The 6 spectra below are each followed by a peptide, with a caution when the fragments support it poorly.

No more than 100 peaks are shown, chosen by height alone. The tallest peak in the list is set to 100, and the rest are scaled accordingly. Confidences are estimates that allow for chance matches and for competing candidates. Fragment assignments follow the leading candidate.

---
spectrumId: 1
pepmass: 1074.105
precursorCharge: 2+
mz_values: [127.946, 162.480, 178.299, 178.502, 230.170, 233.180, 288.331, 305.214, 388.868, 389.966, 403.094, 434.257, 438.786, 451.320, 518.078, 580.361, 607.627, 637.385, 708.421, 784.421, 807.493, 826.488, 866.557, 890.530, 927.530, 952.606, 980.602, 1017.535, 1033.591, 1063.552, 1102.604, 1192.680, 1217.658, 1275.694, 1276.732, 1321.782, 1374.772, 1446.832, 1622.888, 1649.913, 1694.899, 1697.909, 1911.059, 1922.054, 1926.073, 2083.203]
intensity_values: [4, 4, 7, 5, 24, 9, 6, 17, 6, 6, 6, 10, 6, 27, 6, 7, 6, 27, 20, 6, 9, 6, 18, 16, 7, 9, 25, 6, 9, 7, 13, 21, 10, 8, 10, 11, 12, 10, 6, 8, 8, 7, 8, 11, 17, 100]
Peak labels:
| m/z | ion |
|---|---|
| 451.320 | y1 +K[TMTpro] |
| 580.361 | y2 +E |
| 637.385 | y3 +G |
| 708.421 | y4 +A |
| 807.493 | y5 +V |
| 434.257 | b1 +[TMTpro]-E |
| 866.557 | b2 +K[TMTpro] |
| 980.602 | b3 +N |
| 1192.680 | b5 +PD |
| 890.530 | y6-CH4SO |
| 1102.604 | y8-CH4SO |
| 952.606 | a3 |
| 305.214 | cleaved tag |
ID: [TMTpro]-EK[TMTpro]NPDM[Oxidation]VAGEK[TMTpro] picked at isotope +1 98%

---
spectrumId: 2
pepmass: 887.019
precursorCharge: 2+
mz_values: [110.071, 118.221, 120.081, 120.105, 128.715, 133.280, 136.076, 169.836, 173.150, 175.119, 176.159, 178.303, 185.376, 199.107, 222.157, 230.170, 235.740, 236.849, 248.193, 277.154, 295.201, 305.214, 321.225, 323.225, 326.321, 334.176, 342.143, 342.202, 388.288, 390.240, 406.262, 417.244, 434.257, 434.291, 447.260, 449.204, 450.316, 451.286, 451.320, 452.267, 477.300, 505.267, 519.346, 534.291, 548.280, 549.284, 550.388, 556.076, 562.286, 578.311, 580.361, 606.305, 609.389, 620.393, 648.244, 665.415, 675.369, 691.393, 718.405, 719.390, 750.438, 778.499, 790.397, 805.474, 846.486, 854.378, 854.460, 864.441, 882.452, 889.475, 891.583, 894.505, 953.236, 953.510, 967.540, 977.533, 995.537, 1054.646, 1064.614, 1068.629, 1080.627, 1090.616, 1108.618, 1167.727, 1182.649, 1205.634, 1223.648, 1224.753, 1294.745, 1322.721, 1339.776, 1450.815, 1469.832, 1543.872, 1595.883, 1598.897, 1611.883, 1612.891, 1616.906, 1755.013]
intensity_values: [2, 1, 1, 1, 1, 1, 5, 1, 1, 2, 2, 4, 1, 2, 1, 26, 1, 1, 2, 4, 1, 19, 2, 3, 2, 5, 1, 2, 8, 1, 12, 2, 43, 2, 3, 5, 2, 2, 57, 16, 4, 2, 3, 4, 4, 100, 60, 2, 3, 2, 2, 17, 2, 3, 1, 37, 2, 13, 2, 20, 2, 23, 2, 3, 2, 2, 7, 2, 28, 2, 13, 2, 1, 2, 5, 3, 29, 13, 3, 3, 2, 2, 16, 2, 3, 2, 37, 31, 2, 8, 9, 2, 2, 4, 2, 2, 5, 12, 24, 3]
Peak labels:
| m/z | ion |
|---|---|
| 451.320 | y1 +K[TMTpro] |
| 550.388 | y2 +V |
| 665.415 | y3 +D |
| 778.499 | y4 +I |
| 891.583 | y5 +L |
| 1054.646 | y6 +Y |
| 1167.727 | y7 +I |
| 1224.753 | y8 +G |
| 1339.776 | y9 +N[Deamidated] |
| 434.257 | b1 +[TMTpro]-E |
| 549.284 | b2 +N[Deamidated] |
| 606.305 | b3 +G |
| 719.390 | b4 +I |
| 882.452 | b5 +Y |
| 995.537 | b6 +L |
| 1108.618 | b7 +I |
| 1223.648 | b8 +D |
| 1322.721 | b9 +V |
| 434.291 | y1-NH3 |
| 864.441 | b5-H2O |
| 977.533 | b6-H2O |
| 1090.616 | b7-H2O |
| 1205.634 | b8-H2O |
| 406.262 | a1 |
| 578.311 | a3 |
| 691.393 | a4 |
| 854.460 | a5 |
| 967.540 | a6 |
| 1080.627 | a7 |
| 277.154 | internal-IY |
| 334.176 | internal-GIY |
| 342.202 | internal-LID |
| 390.240 | internal-IYL |
| 447.260 | internal-GIYL |
| 449.204 | internal-N[Deamidated]GIY |
| 505.267 | internal-YLID |
| 136.076 | Y immonium |
| 305.214 | cleaved tag |
ID: [TMTpro]-EN[Deamidated]GIYLIDVK[TMTpro] 99%

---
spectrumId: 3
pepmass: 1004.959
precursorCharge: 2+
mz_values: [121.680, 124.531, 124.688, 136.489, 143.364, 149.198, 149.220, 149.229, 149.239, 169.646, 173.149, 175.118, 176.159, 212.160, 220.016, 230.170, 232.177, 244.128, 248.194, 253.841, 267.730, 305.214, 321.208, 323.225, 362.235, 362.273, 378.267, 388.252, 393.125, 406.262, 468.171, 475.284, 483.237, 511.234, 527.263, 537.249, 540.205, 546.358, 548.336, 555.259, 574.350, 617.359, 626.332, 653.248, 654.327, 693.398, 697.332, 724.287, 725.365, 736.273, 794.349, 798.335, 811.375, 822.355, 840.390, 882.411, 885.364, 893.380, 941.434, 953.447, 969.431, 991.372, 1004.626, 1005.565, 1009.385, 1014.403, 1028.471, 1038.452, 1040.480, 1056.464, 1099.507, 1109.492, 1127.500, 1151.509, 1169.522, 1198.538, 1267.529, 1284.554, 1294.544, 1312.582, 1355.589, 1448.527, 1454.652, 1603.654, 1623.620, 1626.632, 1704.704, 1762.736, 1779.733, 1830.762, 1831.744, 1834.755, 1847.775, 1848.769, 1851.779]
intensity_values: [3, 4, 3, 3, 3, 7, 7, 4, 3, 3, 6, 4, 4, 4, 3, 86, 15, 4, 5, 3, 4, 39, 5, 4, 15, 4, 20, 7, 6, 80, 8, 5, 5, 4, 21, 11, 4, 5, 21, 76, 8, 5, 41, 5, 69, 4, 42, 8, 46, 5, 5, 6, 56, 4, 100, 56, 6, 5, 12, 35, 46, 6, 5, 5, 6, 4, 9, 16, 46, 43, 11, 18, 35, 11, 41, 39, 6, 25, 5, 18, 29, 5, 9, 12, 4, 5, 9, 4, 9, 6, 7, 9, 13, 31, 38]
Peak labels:
| m/z | ion |
|---|---|
| 548.336 | y2 +D[-18.0106]K[+304.2071] |
| 697.332 | y3 +C[+45.9877] |
| 811.375 | y4 +N |
| 882.411 | y5 +A |
| 953.447 | y6 +A |
| 1040.480 | y7 +S |
| 1169.522 | y8 +E |
| 1284.554 | y9 +D |
| 1355.589 | y10 +A |
| 1454.652 | y11 +V |
| 1603.654 | y12 +C[+45.9877] |
| 406.262 | b1 +[+304.2071]-T |
| 555.259 | b2 +C[+45.9877] |
| 654.327 | b3 +V |
| 725.365 | b4 +A |
| 840.390 | b5 +D |
| 969.431 | b6 +E |
| 1056.464 | b7 +S |
| 1127.500 | b8 +A |
| 1198.538 | b9 +A |
| 1312.582 | b10 +N |
| 794.349 | y4-NH3 |
| 1151.509 | y8-H2O |
| 1267.529 | y9-NH3 |
| 537.249 | b2-H2O |
| 1038.452 | b7-H2O |
| 1109.492 | b8-H2O |
| 378.267 | a1 |
| 527.263 | a2 |
| 626.332 | a3 |
| 941.434 | a6 |
| 1028.471 | a7 |
| 1099.507 | a8 |
| 305.214 | cleaved tag |
ID: [+304.2071]-TC[+45.9877]VADESAANC[+45.9877]D[-18.0106]K[+304.2071] 40%; alternatively none of these 60%

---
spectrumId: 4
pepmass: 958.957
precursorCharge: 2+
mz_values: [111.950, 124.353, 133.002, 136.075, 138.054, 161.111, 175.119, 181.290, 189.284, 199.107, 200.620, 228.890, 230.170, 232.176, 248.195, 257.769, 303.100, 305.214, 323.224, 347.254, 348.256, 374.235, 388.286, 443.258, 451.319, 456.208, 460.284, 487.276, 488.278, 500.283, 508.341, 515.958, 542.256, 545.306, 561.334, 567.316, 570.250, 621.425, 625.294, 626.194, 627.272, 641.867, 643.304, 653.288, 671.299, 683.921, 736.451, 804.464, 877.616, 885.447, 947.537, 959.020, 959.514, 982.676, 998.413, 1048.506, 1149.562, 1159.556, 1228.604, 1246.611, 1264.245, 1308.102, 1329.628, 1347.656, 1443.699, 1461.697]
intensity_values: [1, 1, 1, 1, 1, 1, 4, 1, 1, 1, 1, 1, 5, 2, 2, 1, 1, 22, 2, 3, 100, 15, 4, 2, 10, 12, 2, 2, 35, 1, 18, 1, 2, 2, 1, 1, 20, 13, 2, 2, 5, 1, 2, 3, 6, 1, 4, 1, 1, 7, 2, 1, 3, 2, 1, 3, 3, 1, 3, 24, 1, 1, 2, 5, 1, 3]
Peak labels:
| m/z | ion |
|---|---|
| 451.319 | y1 +K[+304.2071] |
| 508.341 | y2 +G |
| 621.425 | y3 +L |
| 736.451 | y4 +D |
| 885.447 | y5 +C[+45.9877] |
| 1048.506 | y6 +Y |
| 1149.562 | y7 +T |
| 1246.611 | y8 +P |
| 1347.656 | y9 +T |
| 1461.697 | y10 +N |
| 456.208 | b1 +[+304.2071]-C[+47.9847] |
| 570.250 | b2 +N |
| 671.299 | b3 +T |
| 1228.604 | y8-H2O |
| 1443.699 | y10-H2O |
| 653.288 | b3-H2O |
| 542.256 | a2 |
| 643.304 | a3 |
| 626.194 | internal-PTYC[+45.9877]D |
| 136.075 | Y immonium |
| 305.214 | cleaved tag |
ID: [+304.2071]-C[+47.9847]NTPTYC[+45.9877]DLGK[+304.2071] 40%; alternatively none of these 60%

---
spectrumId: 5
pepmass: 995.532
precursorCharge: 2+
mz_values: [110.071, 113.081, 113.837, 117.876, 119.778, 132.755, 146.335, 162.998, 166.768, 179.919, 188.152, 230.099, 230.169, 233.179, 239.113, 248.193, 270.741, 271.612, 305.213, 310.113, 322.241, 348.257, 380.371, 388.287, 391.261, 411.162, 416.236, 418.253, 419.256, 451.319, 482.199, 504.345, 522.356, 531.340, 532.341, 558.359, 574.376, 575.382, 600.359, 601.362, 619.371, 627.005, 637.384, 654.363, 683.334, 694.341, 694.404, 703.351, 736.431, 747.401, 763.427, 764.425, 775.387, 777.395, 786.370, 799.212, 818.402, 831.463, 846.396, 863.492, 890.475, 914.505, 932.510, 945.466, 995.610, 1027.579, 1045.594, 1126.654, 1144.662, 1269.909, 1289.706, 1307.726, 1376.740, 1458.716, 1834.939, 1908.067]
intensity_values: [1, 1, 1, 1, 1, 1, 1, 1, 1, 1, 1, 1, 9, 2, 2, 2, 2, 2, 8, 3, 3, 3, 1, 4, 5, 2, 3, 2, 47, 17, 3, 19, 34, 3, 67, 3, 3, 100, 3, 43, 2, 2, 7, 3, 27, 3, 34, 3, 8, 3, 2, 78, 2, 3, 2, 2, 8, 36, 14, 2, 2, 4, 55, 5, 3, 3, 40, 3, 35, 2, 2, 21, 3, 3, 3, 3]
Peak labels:
| m/z | ion |
|---|---|
| 451.319 | y1 +K[+304.2071] |
| 522.356 | y2 +A |
| 637.384 | y3 +D |
| 694.404 | y4 +G |
| 831.463 | y5 +H |
| 932.510 | y6 +T |
| 1045.594 | y7 +I |
| 1144.662 | y8 +V |
| 1307.726 | y9 +Y |
| 654.363 | y9++ |
| 1458.716 | y10 +C[+47.9847] |
| 419.256 | b1 +[+304.2071]-N |
| 532.341 | b2 +I |
| 683.334 | b3 +C[+47.9847] |
| 846.396 | b4 +Y |
| 945.466 | b5 +V |
| 619.371 | y3-H2O |
| 914.505 | y6-H2O |
| 1027.579 | y7-H2O |
| 1126.654 | y8-H2O |
| 1289.706 | y9-H2O |
| 777.395 | y11-H2O++ |
| 391.261 | a1 |
| 504.345 | a2 |
| 818.402 | a4 |
| 239.113 | internal-TH |
| 310.113 | internal-HGD |
| 411.162 | internal-THGD |
| 110.071 | H immonium |
| 305.213 | cleaved tag |
ID: [+304.2071]-NIC[+47.9847]YVITHGDAK[+304.2071] 40%; alternatively none of these 60%

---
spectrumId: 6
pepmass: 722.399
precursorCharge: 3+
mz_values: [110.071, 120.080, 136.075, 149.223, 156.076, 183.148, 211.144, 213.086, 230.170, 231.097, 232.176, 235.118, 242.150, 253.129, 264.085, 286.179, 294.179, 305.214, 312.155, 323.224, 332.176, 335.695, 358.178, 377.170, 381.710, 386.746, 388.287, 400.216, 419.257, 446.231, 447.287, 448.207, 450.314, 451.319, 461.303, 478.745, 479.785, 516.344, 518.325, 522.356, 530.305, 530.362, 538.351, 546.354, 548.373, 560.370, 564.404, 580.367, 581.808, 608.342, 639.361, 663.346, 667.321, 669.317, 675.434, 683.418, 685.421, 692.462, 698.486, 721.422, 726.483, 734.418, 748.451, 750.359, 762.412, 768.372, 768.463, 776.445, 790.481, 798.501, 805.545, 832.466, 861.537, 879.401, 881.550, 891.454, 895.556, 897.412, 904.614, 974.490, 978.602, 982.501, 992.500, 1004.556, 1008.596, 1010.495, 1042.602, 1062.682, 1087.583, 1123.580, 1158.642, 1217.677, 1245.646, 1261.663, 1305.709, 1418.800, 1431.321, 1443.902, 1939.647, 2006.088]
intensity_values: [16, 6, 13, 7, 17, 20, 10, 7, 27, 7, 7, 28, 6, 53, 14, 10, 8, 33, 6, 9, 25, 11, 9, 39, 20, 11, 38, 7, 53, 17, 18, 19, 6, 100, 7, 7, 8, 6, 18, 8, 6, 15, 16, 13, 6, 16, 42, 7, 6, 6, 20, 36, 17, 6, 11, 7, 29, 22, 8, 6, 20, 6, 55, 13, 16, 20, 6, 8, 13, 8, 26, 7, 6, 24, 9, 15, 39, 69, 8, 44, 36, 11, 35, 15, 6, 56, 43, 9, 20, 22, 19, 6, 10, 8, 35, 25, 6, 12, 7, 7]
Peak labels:
| m/z | ion |
|---|---|
| 156.076 | y1 +H |
| 253.129 | y2 +P |
| 832.466 | y4 +M[+15.9949]K[+304.2071] |
| 1042.602 | y6 +PI |
| 419.257 | b1 +[+304.2071]-N |
| 518.325 | b2 +V |
| 667.321 | b3 +C[+45.9877] |
| 768.372 | b4 +T |
| 897.412 | b5 +E |
| 1010.495 | b6 +L |
| 1123.580 | b7 +L |
| 235.118 | y2-H2O |
| 768.463 | y4-CH4SO |
| 881.550 | y5-CH4SO |
| 978.602 | y6-CH4SO |
| 750.359 | b4-H2O |
| 879.401 | b5-H2O |
| 982.501 | a6 |
| 358.178 | internal-PIM[+15.9949] |
| 790.481 | internal-PIM[+15.9949]K[+304.2071] |
| 110.071 | H immonium |
| 305.214 | cleaved tag |
ID: [+304.2071]-NVC[+45.9877]TELLPIM[+15.9949]K[+304.2071]PH 90%

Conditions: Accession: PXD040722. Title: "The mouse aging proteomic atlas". Sample origin: Mus musculus. The enzyme used for digestion was trypsin. Which instrument? Orbitrap Fusion Lumos.